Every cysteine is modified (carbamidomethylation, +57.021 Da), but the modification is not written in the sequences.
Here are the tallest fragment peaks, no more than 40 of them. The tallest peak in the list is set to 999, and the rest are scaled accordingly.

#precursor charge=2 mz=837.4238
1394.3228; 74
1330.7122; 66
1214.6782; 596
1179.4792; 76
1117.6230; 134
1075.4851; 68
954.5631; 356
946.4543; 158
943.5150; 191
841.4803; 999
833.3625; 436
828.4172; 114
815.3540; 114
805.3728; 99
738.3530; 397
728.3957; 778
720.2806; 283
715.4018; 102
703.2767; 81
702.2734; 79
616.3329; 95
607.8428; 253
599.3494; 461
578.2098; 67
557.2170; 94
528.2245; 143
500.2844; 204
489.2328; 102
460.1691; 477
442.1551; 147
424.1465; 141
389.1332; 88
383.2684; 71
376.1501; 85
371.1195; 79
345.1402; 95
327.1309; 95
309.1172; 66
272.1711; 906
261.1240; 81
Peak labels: 841.4803: y7, 272.1711: y2, 728.3957: y6, 1214.6782: y10, 460.1691: b5, 599.3494: y5, 833.3625: b8, 954.5631: y8, 720.2806: b7, 607.8428: y10 2+, 500.2844: y4, 946.4543: b9, 442.1551: b5-H2O, 1117.6230: y9, 815.3540: b8-H2O, 828.4172: parent-H2O 2+, 489.2328: int. DPYI, 715.4018: int. PYIIEV, 805.3728: a8, 327.1309: b4-H2O, 345.1402: b4, 616.3329: int. PYIIE, 557.2170: b6, 389.1332: int. DGTD, 376.1501: int. DPY, 261.1240: int. PY, 702.2734: b7-H2O, 1075.4851: b10
What it could be:
#1 ADGTDPYIIEVLDPR (99%)
Molecular formula: C74H116N18O26
Explained intensity: 84%
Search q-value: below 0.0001
Precursor neutral mass: 1672.833 Da
Stretches of unproven order: A1-T4, L12-D13, P14-R15

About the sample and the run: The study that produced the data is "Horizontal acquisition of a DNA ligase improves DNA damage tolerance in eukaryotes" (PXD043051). The sample was taken from Adineta vaga. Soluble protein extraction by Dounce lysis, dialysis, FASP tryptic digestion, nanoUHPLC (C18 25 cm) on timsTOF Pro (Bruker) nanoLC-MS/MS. Recorded for this sample: material: whole animal soluble protein extract. The digestion used trypsin. Which instrument? timsTOF Pro.